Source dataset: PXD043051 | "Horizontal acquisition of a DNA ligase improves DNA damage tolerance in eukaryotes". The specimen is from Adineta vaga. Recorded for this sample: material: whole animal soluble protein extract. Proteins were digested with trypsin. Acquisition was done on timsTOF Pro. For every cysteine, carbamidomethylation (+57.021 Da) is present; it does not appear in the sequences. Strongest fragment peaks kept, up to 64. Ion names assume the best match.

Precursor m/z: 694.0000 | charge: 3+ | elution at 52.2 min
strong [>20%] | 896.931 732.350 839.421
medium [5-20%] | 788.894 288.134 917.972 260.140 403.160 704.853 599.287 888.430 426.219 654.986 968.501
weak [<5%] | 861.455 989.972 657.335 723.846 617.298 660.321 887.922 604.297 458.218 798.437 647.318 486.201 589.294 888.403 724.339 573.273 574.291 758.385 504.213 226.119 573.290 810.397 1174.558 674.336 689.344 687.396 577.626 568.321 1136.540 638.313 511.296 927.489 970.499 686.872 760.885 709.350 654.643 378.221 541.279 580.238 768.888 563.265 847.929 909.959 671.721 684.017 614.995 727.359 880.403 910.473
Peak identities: y3 +NHR 426.219 | y4 +F 573.290 | y5 +T 674.336 | y9 1136.540 | y12²⁺ +GNR 732.350 | y13²⁺ +I 788.894 | y14²⁺ +T 839.421 | y15²⁺ +D 896.931 | y16²⁺ +W 989.972 | y16³⁺ 660.321 | b2 +TW 288.134 | b3 +D 403.160 | b4 +T 504.213 | b5 +I 617.298 | b11²⁺ 638.313 | y12-NH3²⁺ 723.846 | y15-H2O²⁺ 887.922 | y15-NH3²⁺ 888.430 | b4-H2O 486.201 | b5-H2O 599.287 | a2 260.140 | a5 589.294
Plausible peptides:
#1 TWDTIGNRPSFMTFNHR [99%]
PTMs: none; Theoretical neutral mass: 2078.9745 Da; Mass error: +1.8 ppm; Share of listed intensity explained: 68%